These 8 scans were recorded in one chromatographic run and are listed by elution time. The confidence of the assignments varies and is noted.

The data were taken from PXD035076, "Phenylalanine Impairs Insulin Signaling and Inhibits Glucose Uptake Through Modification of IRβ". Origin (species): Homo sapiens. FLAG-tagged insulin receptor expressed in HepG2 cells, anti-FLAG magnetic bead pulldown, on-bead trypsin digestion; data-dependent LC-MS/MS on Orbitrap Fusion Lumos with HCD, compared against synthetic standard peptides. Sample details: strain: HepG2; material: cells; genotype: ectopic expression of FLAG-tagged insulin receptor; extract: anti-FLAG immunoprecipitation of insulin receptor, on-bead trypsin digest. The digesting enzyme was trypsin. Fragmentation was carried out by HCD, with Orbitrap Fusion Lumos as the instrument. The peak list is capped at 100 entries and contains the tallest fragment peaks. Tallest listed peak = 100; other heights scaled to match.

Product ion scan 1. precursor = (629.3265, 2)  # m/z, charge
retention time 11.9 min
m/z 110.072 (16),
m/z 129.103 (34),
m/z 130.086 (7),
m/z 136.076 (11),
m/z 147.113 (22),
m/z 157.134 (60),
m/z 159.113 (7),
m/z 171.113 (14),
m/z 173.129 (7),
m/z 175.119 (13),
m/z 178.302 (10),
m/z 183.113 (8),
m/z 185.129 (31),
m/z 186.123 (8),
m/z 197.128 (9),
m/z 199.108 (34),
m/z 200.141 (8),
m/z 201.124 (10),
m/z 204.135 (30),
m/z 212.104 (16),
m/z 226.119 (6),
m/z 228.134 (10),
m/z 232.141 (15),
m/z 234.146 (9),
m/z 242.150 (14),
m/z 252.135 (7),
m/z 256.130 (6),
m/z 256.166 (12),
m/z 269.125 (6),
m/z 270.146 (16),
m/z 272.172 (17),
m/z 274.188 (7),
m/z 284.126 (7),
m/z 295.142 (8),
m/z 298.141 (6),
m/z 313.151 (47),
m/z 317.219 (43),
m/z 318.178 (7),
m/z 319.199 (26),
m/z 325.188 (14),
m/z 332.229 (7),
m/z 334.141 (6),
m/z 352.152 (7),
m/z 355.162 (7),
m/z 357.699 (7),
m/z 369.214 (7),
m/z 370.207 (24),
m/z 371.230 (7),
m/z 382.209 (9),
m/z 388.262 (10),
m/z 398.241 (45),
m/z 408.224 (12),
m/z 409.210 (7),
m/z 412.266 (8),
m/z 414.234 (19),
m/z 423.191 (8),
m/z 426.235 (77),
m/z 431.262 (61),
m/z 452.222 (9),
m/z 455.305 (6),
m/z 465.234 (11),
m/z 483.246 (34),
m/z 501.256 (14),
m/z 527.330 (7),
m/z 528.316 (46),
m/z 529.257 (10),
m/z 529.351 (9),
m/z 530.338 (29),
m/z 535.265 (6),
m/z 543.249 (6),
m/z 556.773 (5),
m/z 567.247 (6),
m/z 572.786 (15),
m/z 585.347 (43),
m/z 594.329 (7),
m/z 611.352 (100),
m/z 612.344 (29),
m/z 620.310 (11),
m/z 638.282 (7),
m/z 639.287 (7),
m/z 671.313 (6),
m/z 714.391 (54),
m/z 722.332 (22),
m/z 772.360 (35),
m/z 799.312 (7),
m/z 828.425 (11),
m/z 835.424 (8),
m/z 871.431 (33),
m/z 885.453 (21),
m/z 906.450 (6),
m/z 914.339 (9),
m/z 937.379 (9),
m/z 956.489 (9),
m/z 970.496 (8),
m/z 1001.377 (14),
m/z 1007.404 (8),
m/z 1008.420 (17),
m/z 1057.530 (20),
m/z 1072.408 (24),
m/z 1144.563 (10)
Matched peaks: Imm-H = 110.072, y1-H2O = 129.103, y1-NH3 = 130.086, y1 = 147.113, a2 = 173.129, b2-H2O = 183.113, b2 = 201.124, y2 = 234.146, b3-H2O = 270.146, b4-H2O = 369.214, y4 = 543.249, y10²⁺ = 572.786, y5 = 671.313, y6 = 772.360, y7 = 871.431, y8 = 970.496, y9 = 1057.530, y10 = 1144.563
Best match: LSSVVTQHD[+57.0215]SK
Posterior probability: 25%
Other candidates: LSSVVTQH[+57.0215]DSK (confidence 15%)

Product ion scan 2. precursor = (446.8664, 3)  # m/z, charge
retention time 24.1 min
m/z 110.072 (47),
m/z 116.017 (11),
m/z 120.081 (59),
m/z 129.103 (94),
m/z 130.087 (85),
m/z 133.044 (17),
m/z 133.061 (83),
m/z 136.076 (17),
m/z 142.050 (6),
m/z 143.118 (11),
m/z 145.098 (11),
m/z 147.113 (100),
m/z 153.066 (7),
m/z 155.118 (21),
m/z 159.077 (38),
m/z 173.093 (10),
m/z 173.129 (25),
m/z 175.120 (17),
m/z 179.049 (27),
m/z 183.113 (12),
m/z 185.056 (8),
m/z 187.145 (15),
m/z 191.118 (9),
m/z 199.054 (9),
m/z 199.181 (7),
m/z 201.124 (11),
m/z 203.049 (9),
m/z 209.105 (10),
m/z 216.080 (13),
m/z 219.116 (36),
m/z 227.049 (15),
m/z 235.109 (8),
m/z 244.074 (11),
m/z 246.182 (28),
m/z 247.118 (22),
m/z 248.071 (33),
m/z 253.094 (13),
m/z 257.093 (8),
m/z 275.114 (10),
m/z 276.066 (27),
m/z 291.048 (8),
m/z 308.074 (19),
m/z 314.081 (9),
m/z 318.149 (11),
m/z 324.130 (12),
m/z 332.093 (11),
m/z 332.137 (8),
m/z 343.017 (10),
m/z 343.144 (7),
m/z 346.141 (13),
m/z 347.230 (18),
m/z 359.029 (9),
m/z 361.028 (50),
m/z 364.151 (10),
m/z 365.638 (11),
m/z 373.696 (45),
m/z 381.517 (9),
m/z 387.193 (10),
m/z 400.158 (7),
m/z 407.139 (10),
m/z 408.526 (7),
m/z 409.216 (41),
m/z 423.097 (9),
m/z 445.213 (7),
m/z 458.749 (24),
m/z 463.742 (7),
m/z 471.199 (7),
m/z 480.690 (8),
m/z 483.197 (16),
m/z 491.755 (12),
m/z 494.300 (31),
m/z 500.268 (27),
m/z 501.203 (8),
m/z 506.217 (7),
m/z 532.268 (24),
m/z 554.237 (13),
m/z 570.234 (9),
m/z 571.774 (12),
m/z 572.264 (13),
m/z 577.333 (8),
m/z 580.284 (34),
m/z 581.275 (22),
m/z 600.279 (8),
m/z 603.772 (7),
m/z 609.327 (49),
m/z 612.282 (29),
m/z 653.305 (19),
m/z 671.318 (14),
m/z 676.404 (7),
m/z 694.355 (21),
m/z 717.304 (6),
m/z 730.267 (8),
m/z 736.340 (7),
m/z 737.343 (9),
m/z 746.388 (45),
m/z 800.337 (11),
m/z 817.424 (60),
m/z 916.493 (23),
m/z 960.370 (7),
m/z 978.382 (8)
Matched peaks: Imm-H = 110.072, Imm-F = 120.081, y1-H2O = 129.103, y1-NH3 = 130.087, Imm-C(cam) = 133.044, y1 = 147.113, int. TV-CO = 173.129, int. TV-H2O = 183.113, int. TV = 201.124, int. AH = 209.105, y2 = 246.182, a2 = 248.071, int. HD = 253.094, b2 = 276.066, int. C[+57.0215]M[+15.9949] = 308.074, int. M[+15.9949]VA = 318.149, int. AHD = 324.130, int. DFT-H2O = 346.141, y3 = 347.230, int. DFT = 364.151, b6²⁺ = 365.638, y6²⁺ = 373.696, y10³⁺ = 408.526, y7²⁺ = 409.216, b3 = 423.097, y8²⁺ = 458.749, int. AHDF = 471.199, y4 = 494.300, y9-CH4SO²⁺ = 500.268, y9²⁺ = 532.268, y10-CH4SO²⁺ = 580.284, y10-NH3²⁺ = 603.772, y5 = 609.327, y10²⁺ = 612.282, b6 = 730.267, y6 = 746.388, y7 = 817.424, y8 = 916.493
Best match: N[+0.9840]C[+57.0215]M[+15.9949]VAHDFTVK
Posterior probability: 99%
Other candidates: nothing close
Modifications: deamidation on N1, carbamidomethylation on C2 and oxidation on M3
Precursor error: +2.2 ppm
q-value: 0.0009
Organism: Homo sapiens

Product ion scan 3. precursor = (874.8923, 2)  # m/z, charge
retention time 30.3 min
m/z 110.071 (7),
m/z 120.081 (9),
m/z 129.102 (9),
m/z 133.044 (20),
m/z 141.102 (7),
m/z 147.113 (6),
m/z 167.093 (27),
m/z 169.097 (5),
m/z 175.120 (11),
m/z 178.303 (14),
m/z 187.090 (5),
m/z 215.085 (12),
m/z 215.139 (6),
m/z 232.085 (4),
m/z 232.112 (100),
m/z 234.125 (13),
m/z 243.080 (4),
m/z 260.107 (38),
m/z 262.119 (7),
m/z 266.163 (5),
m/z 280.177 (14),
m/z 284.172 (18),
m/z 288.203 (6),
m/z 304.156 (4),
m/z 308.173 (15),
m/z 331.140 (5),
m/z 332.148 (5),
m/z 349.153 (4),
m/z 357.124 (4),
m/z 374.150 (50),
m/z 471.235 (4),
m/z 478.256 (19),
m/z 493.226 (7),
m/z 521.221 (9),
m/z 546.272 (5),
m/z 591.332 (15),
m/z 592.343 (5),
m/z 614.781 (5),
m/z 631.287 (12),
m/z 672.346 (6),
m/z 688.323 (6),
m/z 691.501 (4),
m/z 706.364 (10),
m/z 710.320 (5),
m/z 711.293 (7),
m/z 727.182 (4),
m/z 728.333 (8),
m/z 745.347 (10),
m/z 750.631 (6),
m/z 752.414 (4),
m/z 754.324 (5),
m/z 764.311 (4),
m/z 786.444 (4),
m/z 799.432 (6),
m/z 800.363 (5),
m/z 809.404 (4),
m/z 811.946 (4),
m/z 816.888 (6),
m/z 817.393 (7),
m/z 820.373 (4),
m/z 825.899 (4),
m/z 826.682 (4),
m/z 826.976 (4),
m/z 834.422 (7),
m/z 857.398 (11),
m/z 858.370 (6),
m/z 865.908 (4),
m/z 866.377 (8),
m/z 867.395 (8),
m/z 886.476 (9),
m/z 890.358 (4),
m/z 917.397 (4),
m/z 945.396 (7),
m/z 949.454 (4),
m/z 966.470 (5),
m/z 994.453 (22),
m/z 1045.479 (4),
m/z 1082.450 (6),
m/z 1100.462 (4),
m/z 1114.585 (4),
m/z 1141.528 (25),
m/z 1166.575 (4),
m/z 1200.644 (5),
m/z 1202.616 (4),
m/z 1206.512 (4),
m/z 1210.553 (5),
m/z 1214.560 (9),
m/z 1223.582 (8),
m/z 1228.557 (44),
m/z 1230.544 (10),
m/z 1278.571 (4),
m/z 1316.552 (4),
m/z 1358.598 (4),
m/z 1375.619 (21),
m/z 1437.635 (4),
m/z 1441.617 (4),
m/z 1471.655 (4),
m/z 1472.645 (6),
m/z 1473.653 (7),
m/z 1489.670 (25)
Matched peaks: Imm-H = 110.071, Imm-F = 120.081, y1-H2O = 129.102, a1 = 133.044, y1 = 147.113, a2 = 232.112, int. NF-CO = 234.125, b2 = 260.107, int. NF = 262.119, y2-H2O = 266.163, int. LH[+57.0215]-CO = 280.177, y2 = 284.172, int. LH[+57.0215] = 308.173, int. NFS-H2O = 331.140, int. H[+57.0215]H = 332.148, int. NFS = 349.153, b3-NH3 = 357.124, b3 = 374.150, y3 = 478.256, a4 = 493.226, b4 = 521.221, y4 = 591.332, y9²⁺ = 614.781, y10²⁺ = 688.323, y5 = 706.364, y11²⁺ = 745.347, y6-NH3 = 817.393, y6 = 834.422, precursor-NH3²⁺ = 866.377, y7 = 994.453, y8 = 1141.528, y9-H2O = 1210.553, y9 = 1228.557, y10-NH3 = 1358.598, y10 = 1375.619, y11-H2O = 1471.655, y11-NH3 = 1472.645, y11-NH3 isotope = 1473.653, y11 = 1489.670
Best match: C[+57.0215]VNFSFC[+57.0215]QDLH[+57.0215]HK
Posterior probability: 75%
Other candidates: nothing close

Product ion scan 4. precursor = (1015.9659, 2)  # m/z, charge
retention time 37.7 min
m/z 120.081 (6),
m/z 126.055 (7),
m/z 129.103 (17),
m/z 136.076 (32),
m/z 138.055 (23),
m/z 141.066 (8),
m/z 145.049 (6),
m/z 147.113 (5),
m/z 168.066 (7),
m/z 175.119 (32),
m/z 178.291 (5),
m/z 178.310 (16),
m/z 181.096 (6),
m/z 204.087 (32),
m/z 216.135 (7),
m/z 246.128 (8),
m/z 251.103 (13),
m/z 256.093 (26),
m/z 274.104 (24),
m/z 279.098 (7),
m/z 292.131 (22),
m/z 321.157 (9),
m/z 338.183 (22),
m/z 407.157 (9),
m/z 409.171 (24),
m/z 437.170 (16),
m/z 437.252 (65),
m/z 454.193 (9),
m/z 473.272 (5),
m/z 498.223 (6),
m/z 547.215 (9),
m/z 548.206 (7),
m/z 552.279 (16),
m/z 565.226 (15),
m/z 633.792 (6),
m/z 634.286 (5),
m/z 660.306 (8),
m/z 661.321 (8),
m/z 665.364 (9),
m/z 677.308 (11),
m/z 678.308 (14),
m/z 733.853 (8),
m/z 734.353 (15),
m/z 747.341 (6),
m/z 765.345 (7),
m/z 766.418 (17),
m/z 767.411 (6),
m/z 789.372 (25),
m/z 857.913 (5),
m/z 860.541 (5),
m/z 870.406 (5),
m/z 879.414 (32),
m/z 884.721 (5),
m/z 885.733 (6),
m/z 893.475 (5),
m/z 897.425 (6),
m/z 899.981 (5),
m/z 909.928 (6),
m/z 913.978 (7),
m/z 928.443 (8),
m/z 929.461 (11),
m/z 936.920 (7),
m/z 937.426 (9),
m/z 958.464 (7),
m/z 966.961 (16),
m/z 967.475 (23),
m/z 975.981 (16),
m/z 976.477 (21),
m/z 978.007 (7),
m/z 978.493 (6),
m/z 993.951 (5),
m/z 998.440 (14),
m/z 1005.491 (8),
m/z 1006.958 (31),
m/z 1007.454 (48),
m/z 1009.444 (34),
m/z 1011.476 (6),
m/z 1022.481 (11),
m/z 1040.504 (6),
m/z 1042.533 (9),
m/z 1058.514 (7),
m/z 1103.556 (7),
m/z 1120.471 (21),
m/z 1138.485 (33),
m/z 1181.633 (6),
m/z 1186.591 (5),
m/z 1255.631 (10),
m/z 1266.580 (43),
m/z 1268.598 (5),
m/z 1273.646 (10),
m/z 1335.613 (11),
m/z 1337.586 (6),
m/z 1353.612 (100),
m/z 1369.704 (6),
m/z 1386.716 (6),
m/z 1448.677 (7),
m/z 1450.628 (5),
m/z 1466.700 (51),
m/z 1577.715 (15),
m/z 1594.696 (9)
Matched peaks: Imm-Y = 136.076, b2-H2O = 141.066, y1 = 175.119, int. SK = 216.135, int. DY-CO = 251.103, b3-H2O = 256.093, b3 = 274.104, int. DY = 279.098, int. YQ = 292.131, y2-NH3 = 321.157, y2 = 338.183, int. DYQ = 407.157, a4 = 409.171, b4 = 437.170, y3 = 437.252, b5-H2O = 547.215, b5-NH3 = 548.206, y4 = 552.279, b5 = 565.226, y9²⁺ = 633.792, b6-H2O = 660.306, y5 = 665.364, y10²⁺ = 677.308, b6 = 678.308, y11²⁺ = 733.853, y11²⁺ isotope = 734.353, b7-H2O = 747.341, b7 = 765.345, y6 = 766.418, y12-NH3²⁺ = 789.372, y13-H2O²⁺ = 870.406, y13²⁺ = 879.414, y14²⁺ = 936.920, y14²⁺ isotope = 937.426, precursor-H2O²⁺ = 1006.958, precursor-NH3²⁺ = 1007.454, y7 = 1009.444, b9 = 1022.481, y8-H2O = 1120.471, y8 = 1138.485, y9 = 1266.580, y10-H2O = 1335.613, y10 = 1353.612, y11-H2O = 1448.677, y11 = 1466.700, y12-NH3 = 1577.715
Best match: GTDYQLSKEY[+79.9663]TLDVYR
Posterior probability: 99%
Other candidates: nothing close
Modifications: phosphorylation on Y10
Precursor error: +6.8 ppm
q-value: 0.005
Organism: Homo sapiens

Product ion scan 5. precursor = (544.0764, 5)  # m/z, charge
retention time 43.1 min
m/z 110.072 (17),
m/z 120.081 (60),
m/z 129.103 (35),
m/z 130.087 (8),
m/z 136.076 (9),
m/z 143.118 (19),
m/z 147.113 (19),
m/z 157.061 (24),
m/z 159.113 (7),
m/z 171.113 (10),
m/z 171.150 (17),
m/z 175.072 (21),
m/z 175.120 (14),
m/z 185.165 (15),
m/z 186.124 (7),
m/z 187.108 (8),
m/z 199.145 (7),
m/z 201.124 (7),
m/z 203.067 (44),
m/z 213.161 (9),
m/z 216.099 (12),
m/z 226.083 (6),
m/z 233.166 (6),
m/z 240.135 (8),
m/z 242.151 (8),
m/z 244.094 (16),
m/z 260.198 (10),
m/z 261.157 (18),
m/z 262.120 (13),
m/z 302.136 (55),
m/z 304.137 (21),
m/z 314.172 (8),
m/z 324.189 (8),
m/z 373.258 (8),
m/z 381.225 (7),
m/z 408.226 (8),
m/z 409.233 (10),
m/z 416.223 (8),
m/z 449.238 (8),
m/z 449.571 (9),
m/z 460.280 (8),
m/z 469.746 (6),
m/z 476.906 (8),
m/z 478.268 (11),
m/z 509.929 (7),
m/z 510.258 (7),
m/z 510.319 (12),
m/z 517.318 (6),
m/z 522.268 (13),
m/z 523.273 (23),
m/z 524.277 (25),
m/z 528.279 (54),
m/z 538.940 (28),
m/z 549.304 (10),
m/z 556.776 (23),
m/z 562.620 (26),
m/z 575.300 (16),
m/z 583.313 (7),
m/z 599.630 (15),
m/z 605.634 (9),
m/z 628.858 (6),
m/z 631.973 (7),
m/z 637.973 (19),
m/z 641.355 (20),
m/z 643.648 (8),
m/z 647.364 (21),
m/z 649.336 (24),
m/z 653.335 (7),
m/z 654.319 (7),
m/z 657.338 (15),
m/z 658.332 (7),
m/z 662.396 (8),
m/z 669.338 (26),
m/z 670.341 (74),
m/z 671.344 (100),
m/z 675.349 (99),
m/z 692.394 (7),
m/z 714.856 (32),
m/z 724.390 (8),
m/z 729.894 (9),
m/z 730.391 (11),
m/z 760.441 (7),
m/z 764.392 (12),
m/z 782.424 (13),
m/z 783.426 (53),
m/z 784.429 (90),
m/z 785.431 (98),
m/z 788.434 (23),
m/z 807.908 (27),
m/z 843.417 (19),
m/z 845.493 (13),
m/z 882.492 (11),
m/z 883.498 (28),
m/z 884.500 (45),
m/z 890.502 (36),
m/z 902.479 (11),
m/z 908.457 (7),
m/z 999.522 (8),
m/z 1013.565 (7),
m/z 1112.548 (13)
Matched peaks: Imm-H = 110.072, Imm-F = 120.081, y1 = 175.120, y5²⁺ = 324.189, y3 = 373.258, b3-H2O = 381.225, y11³⁺ = 476.906, y12³⁺ = 509.929, y4 = 510.319, b4 = 528.279, y13³⁺ = 538.940, y9²⁺ = 556.776, y14³⁺ = 562.620, y15³⁺ = 605.634, y16³⁺ = 643.648, y10²⁺ = 649.336, b5-H2O = 657.338, b5 = 675.349, y11²⁺ = 714.856, a6 = 760.441, y12²⁺ = 764.392, b6 = 788.434, y13²⁺ = 807.908, b7 = 902.479, y7 = 908.457, y9 = 1112.548
Best match: ERIEFLNEASVMK[+57.0215]GFTC[+57.0215]HHVVR
Posterior probability: 70%
Other candidates: nothing close

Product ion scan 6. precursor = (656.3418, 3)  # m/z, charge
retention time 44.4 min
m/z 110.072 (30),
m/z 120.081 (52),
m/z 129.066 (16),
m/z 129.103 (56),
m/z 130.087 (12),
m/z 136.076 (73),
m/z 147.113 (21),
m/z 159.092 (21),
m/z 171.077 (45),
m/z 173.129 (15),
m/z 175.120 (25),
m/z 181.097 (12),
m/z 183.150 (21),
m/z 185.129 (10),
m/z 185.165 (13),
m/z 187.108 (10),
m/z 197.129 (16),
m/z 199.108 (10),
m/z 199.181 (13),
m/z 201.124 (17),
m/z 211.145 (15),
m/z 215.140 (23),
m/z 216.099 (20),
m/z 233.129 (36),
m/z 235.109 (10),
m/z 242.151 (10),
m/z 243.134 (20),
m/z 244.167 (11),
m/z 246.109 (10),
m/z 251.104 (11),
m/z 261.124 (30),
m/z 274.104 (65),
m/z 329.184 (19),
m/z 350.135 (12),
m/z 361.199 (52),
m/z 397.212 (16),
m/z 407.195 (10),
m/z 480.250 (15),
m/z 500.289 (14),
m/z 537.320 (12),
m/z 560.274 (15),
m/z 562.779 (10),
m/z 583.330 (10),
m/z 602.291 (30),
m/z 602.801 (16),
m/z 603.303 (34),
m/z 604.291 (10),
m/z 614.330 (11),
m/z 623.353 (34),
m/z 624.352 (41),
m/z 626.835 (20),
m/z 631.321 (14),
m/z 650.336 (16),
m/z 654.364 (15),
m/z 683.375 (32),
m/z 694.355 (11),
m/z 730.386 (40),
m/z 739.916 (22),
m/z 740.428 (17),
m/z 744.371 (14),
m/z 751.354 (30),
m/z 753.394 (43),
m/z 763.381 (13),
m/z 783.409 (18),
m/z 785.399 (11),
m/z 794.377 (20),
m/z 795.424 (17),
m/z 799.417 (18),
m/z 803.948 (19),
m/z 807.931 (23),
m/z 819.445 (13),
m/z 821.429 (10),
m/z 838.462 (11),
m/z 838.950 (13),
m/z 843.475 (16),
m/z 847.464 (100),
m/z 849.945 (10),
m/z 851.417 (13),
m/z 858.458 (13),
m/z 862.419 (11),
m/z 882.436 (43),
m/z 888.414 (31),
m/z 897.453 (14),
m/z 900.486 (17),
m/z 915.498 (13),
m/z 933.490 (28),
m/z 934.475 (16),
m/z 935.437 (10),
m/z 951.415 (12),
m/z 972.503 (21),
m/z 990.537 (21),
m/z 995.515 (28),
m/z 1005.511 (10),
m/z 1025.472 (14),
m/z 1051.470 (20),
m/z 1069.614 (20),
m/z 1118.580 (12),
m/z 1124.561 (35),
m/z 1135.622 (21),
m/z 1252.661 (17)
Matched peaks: Imm-F = 120.081, y1-H2O = 129.103, y1-NH3 = 130.087, y1 = 147.113, a2 = 246.109, b2 = 274.104, int. SQI = 329.184, y4 = 537.320, y9²⁺ = 562.779, y5 = 624.352, y10²⁺ = 626.835, precursor-H2O³⁺ = 650.336, y11²⁺ = 683.375, y12²⁺ = 739.916, y6 = 753.394, y13-NH3²⁺ = 795.424, y13²⁺ = 803.948, y14-H2O²⁺ = 838.462, y14-NH3²⁺ = 838.950, y14²⁺ = 847.464, y7 = 882.436, y15²⁺ = 933.490, b8 = 972.503, y8 = 995.515, y9 = 1124.561, y10 = 1252.661
Best match: TD[+57.0215]SQILKELEESSFRK
Posterior probability: 85%
Other candidates: nothing close
Modifications: carbamidomethylation on D2
Precursor error: +1.4 ppm
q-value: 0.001
Organism: Homo sapiens

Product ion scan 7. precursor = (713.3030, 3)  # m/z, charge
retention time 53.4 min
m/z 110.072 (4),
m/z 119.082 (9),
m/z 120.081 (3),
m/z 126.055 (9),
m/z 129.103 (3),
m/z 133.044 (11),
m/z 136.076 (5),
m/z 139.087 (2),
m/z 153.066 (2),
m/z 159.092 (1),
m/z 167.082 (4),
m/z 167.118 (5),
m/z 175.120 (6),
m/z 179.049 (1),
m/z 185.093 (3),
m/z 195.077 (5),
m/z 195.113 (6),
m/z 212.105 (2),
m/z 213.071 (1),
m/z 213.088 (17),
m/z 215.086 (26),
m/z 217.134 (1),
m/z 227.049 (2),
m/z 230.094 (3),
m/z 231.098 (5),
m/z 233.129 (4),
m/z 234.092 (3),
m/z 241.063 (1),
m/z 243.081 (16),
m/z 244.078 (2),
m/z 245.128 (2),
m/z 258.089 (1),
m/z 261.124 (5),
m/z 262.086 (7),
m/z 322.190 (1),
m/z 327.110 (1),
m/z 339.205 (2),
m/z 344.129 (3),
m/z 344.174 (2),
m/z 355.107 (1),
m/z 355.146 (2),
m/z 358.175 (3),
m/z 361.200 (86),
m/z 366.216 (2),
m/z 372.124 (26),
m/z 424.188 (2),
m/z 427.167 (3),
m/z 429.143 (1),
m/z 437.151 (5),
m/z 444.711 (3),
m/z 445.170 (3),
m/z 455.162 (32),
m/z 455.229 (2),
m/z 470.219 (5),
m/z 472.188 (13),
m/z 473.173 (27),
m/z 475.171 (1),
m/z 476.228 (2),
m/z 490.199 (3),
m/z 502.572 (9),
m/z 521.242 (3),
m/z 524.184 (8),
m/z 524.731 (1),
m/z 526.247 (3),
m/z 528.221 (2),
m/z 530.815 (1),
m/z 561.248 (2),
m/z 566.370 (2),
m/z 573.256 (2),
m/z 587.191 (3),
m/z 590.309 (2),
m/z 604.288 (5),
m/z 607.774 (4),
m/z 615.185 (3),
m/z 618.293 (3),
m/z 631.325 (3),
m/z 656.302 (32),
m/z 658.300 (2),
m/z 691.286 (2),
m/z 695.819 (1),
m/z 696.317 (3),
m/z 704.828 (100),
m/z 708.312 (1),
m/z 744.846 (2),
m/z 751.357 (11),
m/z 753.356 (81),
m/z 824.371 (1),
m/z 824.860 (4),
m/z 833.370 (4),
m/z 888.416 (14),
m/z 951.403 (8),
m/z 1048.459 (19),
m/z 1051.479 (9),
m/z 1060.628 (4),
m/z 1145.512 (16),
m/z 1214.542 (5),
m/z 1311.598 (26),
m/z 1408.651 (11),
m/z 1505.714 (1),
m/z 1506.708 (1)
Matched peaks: Imm-H = 110.072, Imm-F = 120.081, Imm-C(cam) = 133.044, Imm-Y = 136.076, Imm-W = 159.092, int. PP-CO = 167.118, y1 = 175.120, int. PP = 195.113, int. ET-H2O = 213.088, a2 = 215.086, int. ET = 231.098, int. PY-CO = 233.129, int. TC[+57.0215]-CO = 234.092, b2 = 243.081, int. TC[+57.0215]-H2O = 244.078, int. C[+57.0215]P = 258.089, int. PY = 261.124, int. TC[+57.0215] = 262.086, a3 = 344.129, y2-NH3 = 344.174, int. C[+57.0215]PP = 355.146, int. PPY = 358.175, y2 = 361.200, b3 = 372.124, int. PYY = 424.188, y6²⁺ = 444.711, b4-H2O = 455.162, int. PPPY = 455.229, b4 = 473.173, y3 = 476.228, int. VETC[+57.0215] = 490.199, int. PPYY = 521.242, y7²⁺ = 526.247, int. HFQD = 528.221, int. PYYH = 561.248, y4 = 604.288, y8²⁺ = 607.774, int. PPPYY = 618.293, y9²⁺ = 656.302, int. PPYYH = 658.300, y10-H2O²⁺ = 695.819, y10-NH3²⁺ = 696.317, y10²⁺ = 704.828, int. PYYHF = 708.312, y11-NH3²⁺ = 744.846, y5 = 751.357, y11²⁺ = 753.356, y12-H2O²⁺ = 824.371, y12-NH3²⁺ = 824.860, y12²⁺ = 833.370, y6 = 888.416, y7 = 1051.479, y8 = 1214.542, y9 = 1311.598, y10 = 1408.651, y11 = 1505.714, y11 isotope = 1506.708
Best match: C[+39.9949]VETC[+57.0215]PPPYYHFQDWR
Posterior probability: 75%
Other candidates: nothing close

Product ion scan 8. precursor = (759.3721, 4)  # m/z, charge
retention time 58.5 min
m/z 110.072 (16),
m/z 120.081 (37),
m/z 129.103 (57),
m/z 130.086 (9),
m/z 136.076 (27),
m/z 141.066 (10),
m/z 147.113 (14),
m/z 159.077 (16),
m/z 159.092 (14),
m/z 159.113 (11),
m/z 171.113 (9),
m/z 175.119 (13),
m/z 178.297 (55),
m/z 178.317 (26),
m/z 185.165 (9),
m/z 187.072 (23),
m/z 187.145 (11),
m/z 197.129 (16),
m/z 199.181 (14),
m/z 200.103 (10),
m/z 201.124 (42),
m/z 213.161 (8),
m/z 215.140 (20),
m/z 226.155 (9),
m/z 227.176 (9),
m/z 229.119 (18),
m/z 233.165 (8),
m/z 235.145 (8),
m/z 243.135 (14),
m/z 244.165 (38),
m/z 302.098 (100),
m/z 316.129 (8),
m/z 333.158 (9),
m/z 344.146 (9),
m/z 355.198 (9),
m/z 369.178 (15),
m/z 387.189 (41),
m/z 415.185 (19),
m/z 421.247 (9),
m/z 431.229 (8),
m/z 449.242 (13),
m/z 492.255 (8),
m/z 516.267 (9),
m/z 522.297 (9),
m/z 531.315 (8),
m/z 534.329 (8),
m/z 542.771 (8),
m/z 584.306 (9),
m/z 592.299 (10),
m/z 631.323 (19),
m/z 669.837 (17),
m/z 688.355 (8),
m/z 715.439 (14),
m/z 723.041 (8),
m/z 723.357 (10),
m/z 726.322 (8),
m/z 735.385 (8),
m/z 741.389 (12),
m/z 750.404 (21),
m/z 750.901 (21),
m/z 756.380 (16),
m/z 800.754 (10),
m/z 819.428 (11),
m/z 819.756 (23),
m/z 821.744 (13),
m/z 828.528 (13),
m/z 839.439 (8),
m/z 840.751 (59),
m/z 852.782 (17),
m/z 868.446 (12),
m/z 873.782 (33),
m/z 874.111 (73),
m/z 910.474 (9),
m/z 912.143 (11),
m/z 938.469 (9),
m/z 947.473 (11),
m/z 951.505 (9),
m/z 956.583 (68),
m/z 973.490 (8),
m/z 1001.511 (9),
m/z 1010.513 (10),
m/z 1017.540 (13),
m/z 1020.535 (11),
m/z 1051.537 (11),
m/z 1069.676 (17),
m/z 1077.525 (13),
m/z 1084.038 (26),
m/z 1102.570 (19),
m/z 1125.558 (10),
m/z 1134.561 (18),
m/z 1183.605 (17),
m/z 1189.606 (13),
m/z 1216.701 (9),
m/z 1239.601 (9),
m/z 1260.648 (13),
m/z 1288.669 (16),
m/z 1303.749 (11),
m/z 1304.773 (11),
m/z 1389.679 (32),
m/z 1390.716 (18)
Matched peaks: Imm-H = 110.072, Imm-F = 120.081, y1-H2O = 129.103, y1-NH3 = 130.086, y1 = 147.113, a2 = 159.077, Imm-W = 159.092, b2 = 187.072, y2-H2O = 226.155, y2 = 244.165, b3 = 302.098, int. DDI = 344.146, y3-H2O = 355.198, a4 = 387.189, b4 = 415.185, y8²⁺ = 542.771, y9²⁺ = 592.299, y12²⁺ = 756.380, b9 = 868.446, y22³⁺ = 874.111, y7 = 947.473, y8-CH4SO = 1020.535, y17²⁺ = 1084.038, y18-H2O²⁺ = 1125.558, b11 = 1134.561, y9 = 1183.605
Best match: ADDIVGPVTHEIFEN[+0.9840]NVVHLM[+15.9949]WQEPK
Posterior probability: 45%
Other candidates: ADDIVGPVTHEIFENN[+0.9840]VVHLM[+15.9949]WQEPK (confidence 45%)
Organism: Homo sapiens